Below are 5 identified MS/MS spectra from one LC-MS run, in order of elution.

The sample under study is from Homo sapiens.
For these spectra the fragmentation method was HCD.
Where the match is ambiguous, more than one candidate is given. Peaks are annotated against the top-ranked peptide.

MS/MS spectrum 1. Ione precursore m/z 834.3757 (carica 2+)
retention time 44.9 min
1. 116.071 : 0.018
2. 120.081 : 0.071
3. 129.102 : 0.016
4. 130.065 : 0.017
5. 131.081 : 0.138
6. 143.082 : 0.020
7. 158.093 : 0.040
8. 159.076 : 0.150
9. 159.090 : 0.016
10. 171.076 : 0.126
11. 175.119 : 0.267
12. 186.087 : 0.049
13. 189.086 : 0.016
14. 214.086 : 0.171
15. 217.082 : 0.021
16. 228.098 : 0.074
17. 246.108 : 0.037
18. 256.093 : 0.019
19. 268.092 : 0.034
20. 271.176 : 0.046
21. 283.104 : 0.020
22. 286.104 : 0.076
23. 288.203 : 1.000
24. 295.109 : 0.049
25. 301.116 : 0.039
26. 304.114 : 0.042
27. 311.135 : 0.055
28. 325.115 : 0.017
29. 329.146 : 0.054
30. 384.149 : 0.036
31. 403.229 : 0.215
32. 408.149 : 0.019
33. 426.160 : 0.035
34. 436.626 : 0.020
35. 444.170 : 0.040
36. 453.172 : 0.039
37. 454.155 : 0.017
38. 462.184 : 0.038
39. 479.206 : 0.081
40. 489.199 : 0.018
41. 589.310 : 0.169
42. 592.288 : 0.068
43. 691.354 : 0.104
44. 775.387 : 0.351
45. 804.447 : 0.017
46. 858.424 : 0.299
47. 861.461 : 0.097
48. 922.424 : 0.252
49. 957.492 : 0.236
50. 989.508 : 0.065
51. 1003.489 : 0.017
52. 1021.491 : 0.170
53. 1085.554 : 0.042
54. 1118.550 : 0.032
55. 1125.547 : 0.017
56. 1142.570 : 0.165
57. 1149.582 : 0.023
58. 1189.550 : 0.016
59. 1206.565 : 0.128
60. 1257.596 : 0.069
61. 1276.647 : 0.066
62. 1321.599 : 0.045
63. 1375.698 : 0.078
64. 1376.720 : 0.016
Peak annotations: 175.119 y1 +R, 288.203 y2 +I, 403.229 y3 +D, 589.310 y4 +W, 775.387 y5 +W, 922.424 y6 +M[+15.9949], 1021.491 y7 +V, 1206.565 y9 +GQ, 1321.599 y10 +D, 159.076 b2 +SA, 246.108 b3 +S, 462.184 b5 +TD, 158.093 y1-NH3, 271.176 y2-NH3, 858.424 y6-CH4SO, 957.492 y7-CH4SO, 1003.489 y7-H2O, 1085.554 y8-CH4SO, 1142.570 y9-CH4SO, 1189.550 y9-NH3, 1257.596 y10-CH4SO, 228.098 b3-H2O, 329.146 b4-H2O, 444.170 b5-H2O, 131.081 a2, 171.076 int. ST-H2O, 186.087 int. GQ, 189.086 int. ST, 217.082 int. TD, 286.104 int. STD-H2O, 301.116 int. DGQ, 304.114 int. STD, 159.090 imm(W)
Top hit: SASTDGQVM[+15.9949]WWDIR
Probability: 99%

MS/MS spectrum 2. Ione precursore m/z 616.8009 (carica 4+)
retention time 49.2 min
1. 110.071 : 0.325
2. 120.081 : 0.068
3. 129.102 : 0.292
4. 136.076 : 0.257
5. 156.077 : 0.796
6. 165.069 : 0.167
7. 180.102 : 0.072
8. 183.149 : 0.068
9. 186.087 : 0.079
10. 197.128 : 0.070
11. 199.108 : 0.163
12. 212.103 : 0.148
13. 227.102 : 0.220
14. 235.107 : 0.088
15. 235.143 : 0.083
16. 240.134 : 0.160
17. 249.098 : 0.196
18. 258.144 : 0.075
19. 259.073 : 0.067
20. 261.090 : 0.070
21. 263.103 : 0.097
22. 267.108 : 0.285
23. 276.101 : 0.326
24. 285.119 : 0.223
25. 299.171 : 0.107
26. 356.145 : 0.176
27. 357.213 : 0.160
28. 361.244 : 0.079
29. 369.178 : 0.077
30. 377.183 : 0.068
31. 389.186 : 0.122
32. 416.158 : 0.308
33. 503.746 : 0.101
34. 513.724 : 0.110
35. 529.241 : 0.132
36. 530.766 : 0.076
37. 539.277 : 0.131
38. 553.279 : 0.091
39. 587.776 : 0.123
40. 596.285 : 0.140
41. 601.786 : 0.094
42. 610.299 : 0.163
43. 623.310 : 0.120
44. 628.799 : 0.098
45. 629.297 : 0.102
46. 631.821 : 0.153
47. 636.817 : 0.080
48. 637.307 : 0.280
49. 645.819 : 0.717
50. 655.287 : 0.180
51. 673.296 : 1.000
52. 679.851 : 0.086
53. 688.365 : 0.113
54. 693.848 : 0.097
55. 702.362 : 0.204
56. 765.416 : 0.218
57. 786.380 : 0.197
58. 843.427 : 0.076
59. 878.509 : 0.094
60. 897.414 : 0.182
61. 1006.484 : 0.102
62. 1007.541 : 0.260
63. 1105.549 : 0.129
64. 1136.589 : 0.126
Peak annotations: 156.077 y1 +H, 285.119 y2 +E, 416.158 y3 +M, 529.241 y4 +I, 673.296 y6 +GS, 786.380 y7 +L, 587.776 y10(2+) +IM[+15.9949]Q, 357.213 b3 +KVE, 843.427 b7, 1006.484 b8 +Y, 503.746 b8(2+), 1105.549 b9 +V, 553.279 b9(2+), 610.299 b10(2+) +N, 645.819 b11(2+) +A, 702.362 b12(2+) +I, 267.108 y2-H2O, 655.287 y6-H2O, 897.414 y8-NH3, 601.786 b10-NH3(2+), 636.817 b11-H2O(2+), 637.307 b11-NH3(2+), 693.848 b12-NH3(2+), 186.087 int. NA, 240.134 int. EK-H2O, 258.144 int. EK, 261.090 int. ME, 276.101 int. M[+15.9949]Q, 299.171 int. NAI, 377.183 int. NYV, 389.186 int. IM[+15.9949]Q, 110.071 imm(H), 136.076 imm(Y)
Top hit: KVEKDENYVNAIM[+15.9949]QLGSIMEH
Probability: 98%

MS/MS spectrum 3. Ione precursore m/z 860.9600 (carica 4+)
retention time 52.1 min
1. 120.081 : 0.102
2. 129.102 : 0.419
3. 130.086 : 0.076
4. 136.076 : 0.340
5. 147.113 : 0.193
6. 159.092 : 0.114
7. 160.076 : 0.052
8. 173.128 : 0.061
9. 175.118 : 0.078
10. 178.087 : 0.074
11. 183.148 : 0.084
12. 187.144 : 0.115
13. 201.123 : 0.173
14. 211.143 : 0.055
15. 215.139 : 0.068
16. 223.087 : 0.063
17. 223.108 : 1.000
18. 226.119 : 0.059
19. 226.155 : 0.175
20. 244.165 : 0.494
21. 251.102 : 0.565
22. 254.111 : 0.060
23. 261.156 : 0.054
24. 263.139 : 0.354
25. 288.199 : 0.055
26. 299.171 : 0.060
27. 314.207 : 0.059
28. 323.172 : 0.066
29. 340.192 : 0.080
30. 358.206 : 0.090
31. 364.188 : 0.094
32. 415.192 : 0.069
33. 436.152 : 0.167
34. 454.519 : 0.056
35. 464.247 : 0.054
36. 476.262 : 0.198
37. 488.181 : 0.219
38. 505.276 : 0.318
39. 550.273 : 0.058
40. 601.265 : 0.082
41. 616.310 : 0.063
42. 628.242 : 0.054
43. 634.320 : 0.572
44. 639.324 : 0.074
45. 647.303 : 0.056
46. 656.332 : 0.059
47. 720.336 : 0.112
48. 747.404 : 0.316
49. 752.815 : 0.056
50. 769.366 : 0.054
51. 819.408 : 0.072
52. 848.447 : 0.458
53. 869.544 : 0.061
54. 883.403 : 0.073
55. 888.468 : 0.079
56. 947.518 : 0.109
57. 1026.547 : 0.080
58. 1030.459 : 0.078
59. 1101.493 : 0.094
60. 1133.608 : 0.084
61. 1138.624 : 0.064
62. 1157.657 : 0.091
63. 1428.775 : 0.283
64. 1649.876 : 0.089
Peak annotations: 147.113 y1 +K, 244.165 y2 +P, 358.206 y3 +N, 505.276 y4 +F, 634.320 y5 +E, 747.404 y6 +L, 848.447 y7 +T, 947.518 y8 +V, 1157.657 y10 +PL, 1428.775 y13 +PSS, 251.102 b2 +SY, 364.188 b3 +I, 129.102 y1-H2O, 130.086 y1-NH3, 226.155 y2-H2O, 616.310 y5-H2O, 1101.493 b9-NH3, 223.108 a2, 173.128 int. VT-CO, 183.148 int. PL-CO, 187.144 int. TL-CO, 201.123 int. VT, 211.143 int. PL, 215.139 int. TL, 314.207 int. LVT, 120.081 imm(F), 136.076 imm(Y), 159.092 imm(W)
Top hit: SYIWDLENPNKPELALKPSSPLVTLEFNPK with an M+1 precursor
Probability: 85%

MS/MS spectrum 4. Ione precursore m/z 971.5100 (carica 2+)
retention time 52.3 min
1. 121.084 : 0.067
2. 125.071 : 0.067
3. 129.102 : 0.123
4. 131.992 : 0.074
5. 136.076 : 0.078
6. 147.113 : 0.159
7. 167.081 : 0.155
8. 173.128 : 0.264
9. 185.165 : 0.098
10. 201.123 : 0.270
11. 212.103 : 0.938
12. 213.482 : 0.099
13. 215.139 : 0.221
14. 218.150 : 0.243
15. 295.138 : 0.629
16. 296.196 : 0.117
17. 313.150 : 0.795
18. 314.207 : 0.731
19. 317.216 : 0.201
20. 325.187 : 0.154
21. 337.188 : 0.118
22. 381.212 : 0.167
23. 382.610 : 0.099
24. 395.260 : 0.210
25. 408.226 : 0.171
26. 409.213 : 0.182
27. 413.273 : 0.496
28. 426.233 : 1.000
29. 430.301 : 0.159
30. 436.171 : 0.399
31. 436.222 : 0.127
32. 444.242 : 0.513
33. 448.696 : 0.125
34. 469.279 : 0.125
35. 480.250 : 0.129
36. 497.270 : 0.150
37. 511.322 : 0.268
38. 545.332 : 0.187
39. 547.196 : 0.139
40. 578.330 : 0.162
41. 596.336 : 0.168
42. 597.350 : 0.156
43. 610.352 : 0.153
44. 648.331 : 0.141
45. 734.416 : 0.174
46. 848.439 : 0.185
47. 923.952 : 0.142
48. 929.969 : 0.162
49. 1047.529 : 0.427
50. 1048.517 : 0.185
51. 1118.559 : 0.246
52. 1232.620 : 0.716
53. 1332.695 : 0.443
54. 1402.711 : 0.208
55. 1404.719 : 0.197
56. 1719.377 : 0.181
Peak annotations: 147.113 y1 +K, 218.150 y2 +A, 317.216 y3 +V, 430.301 y4 +L, 545.332 y5 +D, 848.439 y8 +DST, 1047.529 y10 +AQ, 1118.559 y11 +A, 1232.620 y12 +N, 1402.711 y14 +AV, 325.187 b3 +IPN, 426.233 b4 +T, 610.352 b6 +LA, 129.102 y1-H2O, 201.123 y2-NH3, 413.273 y4-NH3, 408.226 b4-H2O, 409.213 b4-NH3, 295.138 int. PNT-H2O, 313.150 int. PNT, 497.270 int. PNTLA, 596.336 int. PNTLAV
Top hit: IPNTLAVNAAQDSTDLVAK with an M+1 precursor
Probability: 90%

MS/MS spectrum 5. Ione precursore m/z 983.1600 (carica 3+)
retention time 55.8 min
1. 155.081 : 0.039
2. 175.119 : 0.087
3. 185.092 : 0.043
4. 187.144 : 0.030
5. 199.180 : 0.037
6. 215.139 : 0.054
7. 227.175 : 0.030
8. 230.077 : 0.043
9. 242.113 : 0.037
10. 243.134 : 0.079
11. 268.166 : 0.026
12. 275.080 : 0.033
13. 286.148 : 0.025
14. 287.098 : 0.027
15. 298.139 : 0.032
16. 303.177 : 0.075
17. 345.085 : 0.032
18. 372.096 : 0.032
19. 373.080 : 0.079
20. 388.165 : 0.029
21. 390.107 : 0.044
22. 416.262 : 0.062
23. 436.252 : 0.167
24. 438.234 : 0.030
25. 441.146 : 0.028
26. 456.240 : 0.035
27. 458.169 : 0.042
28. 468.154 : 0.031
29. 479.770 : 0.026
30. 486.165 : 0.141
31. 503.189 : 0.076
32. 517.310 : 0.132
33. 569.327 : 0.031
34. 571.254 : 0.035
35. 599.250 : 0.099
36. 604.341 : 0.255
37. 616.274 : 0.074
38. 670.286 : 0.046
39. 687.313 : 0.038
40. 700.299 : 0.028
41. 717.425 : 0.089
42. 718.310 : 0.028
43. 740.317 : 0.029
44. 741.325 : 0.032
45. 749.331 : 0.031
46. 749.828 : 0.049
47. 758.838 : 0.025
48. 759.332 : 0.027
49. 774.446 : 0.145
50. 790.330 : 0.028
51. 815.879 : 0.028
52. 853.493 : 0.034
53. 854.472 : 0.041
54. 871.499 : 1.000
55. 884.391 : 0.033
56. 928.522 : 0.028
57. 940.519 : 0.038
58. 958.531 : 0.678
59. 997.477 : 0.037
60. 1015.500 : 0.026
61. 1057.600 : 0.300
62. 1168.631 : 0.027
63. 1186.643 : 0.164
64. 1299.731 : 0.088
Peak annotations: 175.119 y1 +R, 303.177 y2 +Q, 416.262 y3 +L, 517.310 y4 +T, 604.341 y5 +S, 717.425 y6 +L, 774.446 y7 +G, 871.499 y8 +P, 436.252 y8(2+), 958.531 y9 +S, 479.770 y9(2+), 1057.600 y10 +V, 1186.643 y11 +E, 1299.731 y12 +L, 286.148 y2-NH3, 853.493 y8-H2O, 854.472 y8-NH3, 940.519 y9-H2O, 1168.631 y11-H2O, 155.081 int. PG, 185.092 int. SP, 187.144 int. TL-CO, 199.180 int. LI-CO, 215.139 int. TL, 227.175 int. LI, 242.113 int. SPG, 243.134 int. LE, 268.166 int. PGL, 569.327 int. PGLSTL
Top hit: N[+0.9840]GC[+57.0215]LIAC[+57.0215]GSQLGTTTLLEVSPGLSTLQR
Probability: 85%